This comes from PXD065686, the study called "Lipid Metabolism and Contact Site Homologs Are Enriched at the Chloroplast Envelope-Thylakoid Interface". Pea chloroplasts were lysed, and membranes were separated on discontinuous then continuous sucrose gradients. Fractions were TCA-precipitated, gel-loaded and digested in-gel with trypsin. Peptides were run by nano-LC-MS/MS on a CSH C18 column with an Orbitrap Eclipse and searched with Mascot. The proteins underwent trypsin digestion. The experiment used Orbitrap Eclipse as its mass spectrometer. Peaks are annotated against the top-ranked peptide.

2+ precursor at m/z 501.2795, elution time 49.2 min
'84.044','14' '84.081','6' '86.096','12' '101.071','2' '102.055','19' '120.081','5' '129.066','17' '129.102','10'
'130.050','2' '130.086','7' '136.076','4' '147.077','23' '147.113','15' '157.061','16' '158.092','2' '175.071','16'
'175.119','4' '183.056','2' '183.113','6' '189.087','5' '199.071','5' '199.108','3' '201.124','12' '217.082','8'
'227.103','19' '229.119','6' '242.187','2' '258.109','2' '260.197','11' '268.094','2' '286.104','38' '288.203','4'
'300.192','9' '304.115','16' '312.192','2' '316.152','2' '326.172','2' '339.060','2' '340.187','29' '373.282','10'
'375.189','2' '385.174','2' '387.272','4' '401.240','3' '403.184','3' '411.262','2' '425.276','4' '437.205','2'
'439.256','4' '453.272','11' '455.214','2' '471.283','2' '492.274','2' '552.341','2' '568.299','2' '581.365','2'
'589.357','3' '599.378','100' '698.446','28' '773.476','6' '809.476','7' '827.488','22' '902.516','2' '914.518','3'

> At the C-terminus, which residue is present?
Residue: lysine (K).

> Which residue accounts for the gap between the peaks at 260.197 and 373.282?
The gap amounts to 113.085; the matching residue is leucine or isoleucine (L/I) at residue mass 113.084.

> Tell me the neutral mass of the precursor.
The neutral mass is 1000.544 Da, from (m/z − 1.00728) × 2.

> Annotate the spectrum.
147.113: y1
260.197: y2
373.282: y3
599.378: y5
300.192: y5++
698.446: y6
827.488: y7
914.518: y8
175.071: b2
304.115: b3
403.184: b4
129.102: y1-H2O
130.086: y1-NH3
242.187: y2-H2O
581.365: y5-H2O
809.476: y7-H2O
157.061: b2-H2O
286.104: b3-H2O
385.174: b4-H2O
147.077: a2
375.189: a4
492.274: precursor-H2O++
189.087: int SE-CO
199.071: int SE-H2O
199.108: int PE-CO
201.124: int EV-CO
217.082: int SE
227.103: int PE
229.119: int EV
316.152: int SEV
326.172: int EVP
340.187: int PEI
439.256: int VPEI
453.272: int PEIL
455.214: int EVPE
84.044: imm(E-H2O)
84.081: imm(K-NH3)
86.096: imm(L/I)
102.055: imm(E)

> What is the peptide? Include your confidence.
1. SSEVPEILK (high)

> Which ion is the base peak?
The peak at m/z 599.378 is y5: the last 5 residues (PEILK), charge 1+.